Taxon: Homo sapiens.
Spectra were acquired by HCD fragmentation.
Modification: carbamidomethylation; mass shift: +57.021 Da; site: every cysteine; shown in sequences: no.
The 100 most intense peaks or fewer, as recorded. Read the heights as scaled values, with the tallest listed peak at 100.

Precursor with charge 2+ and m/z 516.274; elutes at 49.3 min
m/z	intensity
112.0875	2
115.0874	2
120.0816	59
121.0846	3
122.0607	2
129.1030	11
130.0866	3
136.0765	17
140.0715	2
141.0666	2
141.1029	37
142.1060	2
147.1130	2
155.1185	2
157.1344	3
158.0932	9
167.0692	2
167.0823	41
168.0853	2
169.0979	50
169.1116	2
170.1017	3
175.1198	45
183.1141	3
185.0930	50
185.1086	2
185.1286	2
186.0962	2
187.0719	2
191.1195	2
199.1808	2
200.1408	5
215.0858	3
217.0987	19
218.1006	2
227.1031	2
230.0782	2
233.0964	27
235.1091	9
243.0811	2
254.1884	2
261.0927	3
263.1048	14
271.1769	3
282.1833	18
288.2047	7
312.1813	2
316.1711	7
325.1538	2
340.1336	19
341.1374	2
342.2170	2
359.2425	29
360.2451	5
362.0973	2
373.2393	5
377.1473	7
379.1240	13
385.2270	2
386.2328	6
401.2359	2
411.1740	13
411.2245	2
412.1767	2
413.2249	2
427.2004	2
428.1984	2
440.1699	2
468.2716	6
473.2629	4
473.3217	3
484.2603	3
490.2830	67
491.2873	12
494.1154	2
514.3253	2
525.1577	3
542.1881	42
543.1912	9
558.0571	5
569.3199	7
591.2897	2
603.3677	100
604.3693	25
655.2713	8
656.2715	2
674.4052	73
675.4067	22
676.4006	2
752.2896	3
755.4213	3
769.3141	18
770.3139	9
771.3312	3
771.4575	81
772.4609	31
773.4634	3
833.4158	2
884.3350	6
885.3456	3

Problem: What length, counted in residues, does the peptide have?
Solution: 9 amino acid residues.

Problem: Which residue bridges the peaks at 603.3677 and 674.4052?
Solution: The residue matching the gap of 71.0375 is alanine (A), residue mass 71.0371.

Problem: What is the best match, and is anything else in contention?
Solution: EMPALMALR
Match confidence: very high, 99%

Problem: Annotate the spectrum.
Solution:
112.0875: imm(R-NH3)
141.1029: internal PA-CO
142.1060: internal PA-CO 13C
157.1344: internal AL-CO
158.0932: y1-NH3
169.0979: internal PA
170.1017: internal PA 13C
175.1198: y1
185.1286: internal AL
233.0964: a2
243.0811: b2-H2O
261.0927: b2
271.1769: y2-NH3
282.1833: internal PAL
288.2047: y2
316.1711: internal ALM
340.1336: b3-H2O
341.1374: b3-H2O 13C
342.2170: y3-NH3
359.2425: y3
360.2451: y3 13C
386.2328: y7 2+
411.1740: b4-H2O
412.1767: b4-H2O 13C
413.2249: internal MPAL
484.2603: internal PALMA
490.2830: y4
491.2873: y4 13C
603.3677: y5
604.3693: y5 13C
674.4052: y6
675.4067: y6 13C
771.4575: y7
772.4609: y7 13C
773.4634: y7 13C2

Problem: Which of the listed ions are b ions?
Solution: b2.

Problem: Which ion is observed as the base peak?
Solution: mz=603.3677; ion=y5; description=the last 5 residues (LMALR), charge 1+